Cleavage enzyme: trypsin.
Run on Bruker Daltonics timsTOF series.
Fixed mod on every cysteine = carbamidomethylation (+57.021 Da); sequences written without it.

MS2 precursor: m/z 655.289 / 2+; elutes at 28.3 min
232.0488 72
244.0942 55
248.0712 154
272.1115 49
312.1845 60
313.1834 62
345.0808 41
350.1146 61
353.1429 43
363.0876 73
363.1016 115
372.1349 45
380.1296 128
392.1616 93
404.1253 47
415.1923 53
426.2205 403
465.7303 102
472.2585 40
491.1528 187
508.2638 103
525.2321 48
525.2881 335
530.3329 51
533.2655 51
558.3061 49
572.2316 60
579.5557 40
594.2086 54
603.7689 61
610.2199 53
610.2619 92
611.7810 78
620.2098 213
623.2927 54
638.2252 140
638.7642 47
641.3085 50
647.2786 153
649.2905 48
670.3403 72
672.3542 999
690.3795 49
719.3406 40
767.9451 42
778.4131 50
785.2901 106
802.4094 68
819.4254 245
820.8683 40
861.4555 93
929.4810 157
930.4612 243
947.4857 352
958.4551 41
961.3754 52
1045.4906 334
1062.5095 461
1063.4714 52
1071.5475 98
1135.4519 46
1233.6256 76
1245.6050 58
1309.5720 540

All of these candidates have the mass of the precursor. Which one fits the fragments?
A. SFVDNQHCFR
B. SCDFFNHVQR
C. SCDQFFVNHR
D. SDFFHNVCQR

Pick C, SCDQFFVNHR. Series b and y, matched ions: 2 for A, 6 for B, 13 for C and 2 for D.

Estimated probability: 0.99
Explained peaks: {"244.0942": "int. DQ", "248.0712": "b(2)", "345.0808": "b(3)-H2O", "363.1016": "b(3)", "404.1253": "int. CDQ", "426.2205": "y(3)", "465.7303": "y(7)-NH3^2+", "491.1528": "b(4)", "508.2638": "y(4)-NH3", "525.2881": "y(4)", "611.7810": "y(9)^2+", "620.2098": "b(5)-H2O", "638.2252": "b(5)", "672.3542": "y(5)", "785.2901": "b(6)", "802.4094": "y(6)-NH3", "819.4254": "y(6)", "930.4612": "y(7)-NH3", "947.4857": "y(7)", "1045.4906": "y(8)-NH3", "1062.5095": "y(8)", "1135.4519": "b(9)", "1309.5720": "parent"}